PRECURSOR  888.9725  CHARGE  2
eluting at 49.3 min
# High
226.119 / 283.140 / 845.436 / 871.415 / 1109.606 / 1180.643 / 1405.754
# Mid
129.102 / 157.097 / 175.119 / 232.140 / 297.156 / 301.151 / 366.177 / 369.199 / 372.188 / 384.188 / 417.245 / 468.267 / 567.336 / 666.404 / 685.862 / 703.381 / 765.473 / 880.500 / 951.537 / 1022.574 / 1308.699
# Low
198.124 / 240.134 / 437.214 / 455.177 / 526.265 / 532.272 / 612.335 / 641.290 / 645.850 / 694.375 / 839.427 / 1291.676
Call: [+43.0058]-LSGAPQASAADVVVVHGR
Confidence: 0.99
Modifications: carbamylation on the N-terminus
Elemental formula: C75H125N25O25
Theoretical neutral mass: 1775.9278 Da
Intensity explained: 74%
Precursor neutral mass: 1775.930 Da
Stretches of unproven order: S2-G3
Assigned peaks: 1405.754 (y14) | 283.140 (b3-H2O) | 226.119 (b2-H2O) | 1180.643 (y12) | 1109.606 (y11) | 301.151 (b3) | 297.156 (int(APQ)) | 951.537 (y9) | 703.381 (y14^2) | 369.199 (y3) | 765.473 (y7) | 1022.574 (y10) | 880.500 (y8) | 468.267 (y4) | 175.119 (y1) | 567.336 (y5) | 666.404 (y6) | 157.097 (b1) | 372.188 (b4) | 232.140 (y2) | 1308.699 (y13) | 129.102 (a1) | 384.188 (int(PQAS)) | 526.265 (int(PQASAA)) | 645.850 (y13-H2O^2) | 694.375 (y14-H2O^2)

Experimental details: Sample from Homo sapiens. Experimental condition: clinical group: histologically normal; time: adult; material: CD4+ T cells; extract: basic reversed-phase peptide fractionation; method: basic reversed-phase fractionation, LTQ Orbitrap Elite; fraction: 06. Fragment ions were generated by HCD.